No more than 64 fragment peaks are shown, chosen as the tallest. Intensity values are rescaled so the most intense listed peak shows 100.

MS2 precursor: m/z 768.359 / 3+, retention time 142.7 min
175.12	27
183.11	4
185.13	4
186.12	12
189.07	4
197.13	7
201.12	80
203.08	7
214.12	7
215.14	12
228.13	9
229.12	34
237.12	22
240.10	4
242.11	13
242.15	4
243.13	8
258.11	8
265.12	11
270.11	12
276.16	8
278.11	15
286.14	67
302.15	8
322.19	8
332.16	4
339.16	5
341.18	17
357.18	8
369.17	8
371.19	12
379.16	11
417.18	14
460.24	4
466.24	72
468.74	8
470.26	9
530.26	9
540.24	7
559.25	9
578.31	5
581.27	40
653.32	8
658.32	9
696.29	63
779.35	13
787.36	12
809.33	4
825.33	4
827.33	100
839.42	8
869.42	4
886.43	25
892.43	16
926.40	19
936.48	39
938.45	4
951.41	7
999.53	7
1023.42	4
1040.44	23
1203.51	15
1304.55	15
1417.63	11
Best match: DLGMLEQVITYNVMDDGSFR
Confidence: firm, 99%
Modifications: none
Calculated monoisotopic mass: 2302.0610 Da
Bond coverage: 16 of 19
Protein: Isoleucine--tRNA ligase (ileS, Q5LNR7)
Organism: Ruegeria pomeroyi
Order taken from the database: D1-L2, E6-Q7, G17-S18
Fragment matches: 175.12 (y1) | 186.12 (internal-NV-CO) | 189.07 (internal-GM) | 197.13 (internal-IT-H2O) | 201.12 (a2) | 214.12 (internal-NV) | 215.14 (internal-IT) | 228.13 (internal-QV) | 229.12 (b2) | 237.12 (internal-TY-CO) | 240.10 (internal-EQ-H2O) | 243.13 (internal-LE) | 258.11 (internal-EQ) | 265.12 (internal-TY) | 278.11 (internal-YN) | 286.14 (b3) | 302.15 (internal-LGM) | 322.19 (y2) | 339.16 (internal-EQV-H2O) | 357.18 (internal-EQV) | 371.19 (internal-LEQ) | 379.16 (internal-TYN) | 417.18 (b4) | 466.24 (y4) | 470.26 (internal-LEQV) | 530.26 (b5) | 581.27 (y5) | 696.29 (y6) | 787.36 (b7) | 827.33 (y7) | 886.43 (b8) | 926.40 (y8) | 1023.42 (y9-NH3) | 1040.44 (y9) | 1203.51 (y10) | 1304.55 (y11) | 1417.63 (y12)

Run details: The study's record names Alteromonas macleodii and Ruegeria pomeroyi DSS-3. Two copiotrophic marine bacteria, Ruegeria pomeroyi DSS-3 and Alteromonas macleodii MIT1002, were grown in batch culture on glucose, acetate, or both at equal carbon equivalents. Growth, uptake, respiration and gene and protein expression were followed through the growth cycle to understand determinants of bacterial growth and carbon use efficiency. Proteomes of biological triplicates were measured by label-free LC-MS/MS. Enzyme: trypsin. Data acquired on Orbitrap Fusion.